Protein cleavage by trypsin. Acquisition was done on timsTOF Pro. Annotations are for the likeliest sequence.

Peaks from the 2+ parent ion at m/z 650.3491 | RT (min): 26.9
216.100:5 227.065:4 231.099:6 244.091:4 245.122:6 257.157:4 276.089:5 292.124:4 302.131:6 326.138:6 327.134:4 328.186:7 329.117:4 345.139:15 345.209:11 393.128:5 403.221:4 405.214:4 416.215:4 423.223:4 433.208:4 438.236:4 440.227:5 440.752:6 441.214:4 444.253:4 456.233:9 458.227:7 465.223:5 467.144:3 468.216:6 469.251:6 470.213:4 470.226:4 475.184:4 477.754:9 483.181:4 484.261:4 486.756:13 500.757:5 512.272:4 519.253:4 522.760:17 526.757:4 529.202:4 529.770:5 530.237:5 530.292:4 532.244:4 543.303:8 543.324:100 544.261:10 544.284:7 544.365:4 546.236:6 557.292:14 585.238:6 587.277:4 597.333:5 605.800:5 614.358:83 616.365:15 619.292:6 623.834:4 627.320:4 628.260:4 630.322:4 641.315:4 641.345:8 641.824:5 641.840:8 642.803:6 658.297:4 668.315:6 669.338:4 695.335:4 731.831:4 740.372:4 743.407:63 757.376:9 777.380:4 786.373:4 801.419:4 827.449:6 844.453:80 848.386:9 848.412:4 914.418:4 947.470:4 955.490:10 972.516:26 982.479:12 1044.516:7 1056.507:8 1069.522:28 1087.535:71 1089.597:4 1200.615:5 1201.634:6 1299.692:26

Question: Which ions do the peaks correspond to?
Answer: [(543.324, "y5+"), (614.358, "y6+"), (743.407, "y7+"), (844.453, "y8+"), (972.516, "y9+"), (486.756, "y9++"), (1087.535, "y10+"), (1200.615, "y11+"), (328.186, "b3+"), (557.292, "b5+"), (757.376, "b7+"), (245.122, "y2-NH3+"), (597.333, "y6-NH3+"), (955.490, "y9-NH3+"), (477.754, "y9-H2O++"), (1069.522, "y10-H2O+"), (438.236, "b4-H2O+"), (668.315, "b6-H2O+"), (641.345, "p-H2O++"), (641.840, "p-NH3++"), (1299.692, "p+"), (231.099, "TE internal"), (244.091, "DQ internal"), (345.139, "DQT internal"), (458.227, "LDQT internal")]

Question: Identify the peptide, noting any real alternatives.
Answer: VLDQTEAPALSR
Certainty: confident